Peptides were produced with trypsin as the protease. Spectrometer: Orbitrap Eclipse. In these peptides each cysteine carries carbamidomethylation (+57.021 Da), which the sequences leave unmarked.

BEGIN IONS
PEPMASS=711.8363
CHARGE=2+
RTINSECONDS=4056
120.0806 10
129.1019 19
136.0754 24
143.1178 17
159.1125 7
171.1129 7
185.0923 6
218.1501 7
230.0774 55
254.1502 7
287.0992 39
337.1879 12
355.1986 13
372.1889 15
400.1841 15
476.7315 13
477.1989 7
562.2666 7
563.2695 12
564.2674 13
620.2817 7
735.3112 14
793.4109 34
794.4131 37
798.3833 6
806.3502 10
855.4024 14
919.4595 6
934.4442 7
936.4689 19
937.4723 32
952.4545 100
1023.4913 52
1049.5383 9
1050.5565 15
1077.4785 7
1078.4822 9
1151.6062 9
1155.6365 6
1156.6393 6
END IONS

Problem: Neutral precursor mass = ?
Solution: 1421.658 Da, where the mass equals 2 times (m/z − 1.00728).

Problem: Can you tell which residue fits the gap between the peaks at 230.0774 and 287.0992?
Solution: That is a gap of 57.0218, so it matches glycine (G) (residue mass 57.0215).

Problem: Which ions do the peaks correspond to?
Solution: 218.15 is y2+ +AK | 798.38 is y7+ | 855.40 is y8+ +G | 952.45 is y9+ +P | 476.73 is y9++ | 1023.49 is y10+ +A | 230.08 is b2+ +ND | 287.10 is b3+ +G | 400.18 is b4+ +I | 129.10 is y1-H2O+ | 934.44 is y9-H2O+ | 372.19 is a4+ | 143.12 is int GI-CO | 171.11 is int GI | 620.28 is int PGGFNF | 120.08 is imm. F

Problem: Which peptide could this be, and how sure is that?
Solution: NDGIAPGGFNFDAK, probability 0.99

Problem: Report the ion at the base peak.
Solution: m/z: 952.4545 | Ion: y9+ | Description: the last 9 residues (PGGFNFDAK), charge 1+

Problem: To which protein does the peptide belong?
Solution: Xylose isomerase (KIW84_040385, A0A9D4XA28, Pisum sativum), residues 371 to 384.

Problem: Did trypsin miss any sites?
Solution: Missed sites: 0.